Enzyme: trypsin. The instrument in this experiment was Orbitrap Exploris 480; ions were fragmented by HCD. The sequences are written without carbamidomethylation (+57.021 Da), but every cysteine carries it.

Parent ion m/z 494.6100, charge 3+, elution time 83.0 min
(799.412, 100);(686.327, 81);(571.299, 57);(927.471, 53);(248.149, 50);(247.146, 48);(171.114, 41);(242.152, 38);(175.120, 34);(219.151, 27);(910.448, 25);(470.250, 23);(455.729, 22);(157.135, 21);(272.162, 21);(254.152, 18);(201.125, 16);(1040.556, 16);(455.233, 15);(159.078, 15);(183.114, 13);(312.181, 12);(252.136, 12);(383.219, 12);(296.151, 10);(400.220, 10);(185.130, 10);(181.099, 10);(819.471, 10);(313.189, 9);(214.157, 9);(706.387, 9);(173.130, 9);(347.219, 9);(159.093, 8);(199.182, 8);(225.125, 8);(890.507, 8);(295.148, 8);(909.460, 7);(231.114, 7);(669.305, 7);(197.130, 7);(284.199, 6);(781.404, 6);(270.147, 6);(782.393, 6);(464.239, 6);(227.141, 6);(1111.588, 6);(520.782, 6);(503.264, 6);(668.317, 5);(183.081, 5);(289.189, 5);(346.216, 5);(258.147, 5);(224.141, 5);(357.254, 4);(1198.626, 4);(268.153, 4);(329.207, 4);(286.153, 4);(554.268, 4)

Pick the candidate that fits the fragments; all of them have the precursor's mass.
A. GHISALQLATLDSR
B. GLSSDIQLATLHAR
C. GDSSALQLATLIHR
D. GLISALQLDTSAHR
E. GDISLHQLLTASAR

D
Per candidate, the matched b and y ions number 1 for A, 4 for B, 2 for C, 16 for D and 1 for E.

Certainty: confident, 99%
Fragment assignments: 799.41 y7+, 686.33 y6+, 571.30 y5+, 927.47 y8+, 171.11 b2+, 242.15 internal LQ, 175.12 y1+, 910.45 y8-NH3+, 470.25 y4+, 455.73 y8-NH3++, 157.14 internal AL-CO, 272.16 internal ISA, 254.15 internal ISA-H2O, 201.13 internal IS, 1040.56 y9+, 455.23 y8-H2O++, 159.08 internal SA, 183.11 internal IS-H2O, 312.18 y2+, 383.22 y3+, 400.22 internal SALQ, 185.13 internal AL, 313.19 internal ALQ, 214.16 internal LQ-CO, 173.13 internal IS-CO, 909.46 y8-H2O+, 669.31 y6-NH3+, 284.20 b3+, 781.40 y7-H2O+, 464.24 y8++, 1111.59 y10+, 520.78 y9++, 668.32 y6-H2O+, 1198.63 y11+, 286.15 y5++, 554.27 y5-NH3+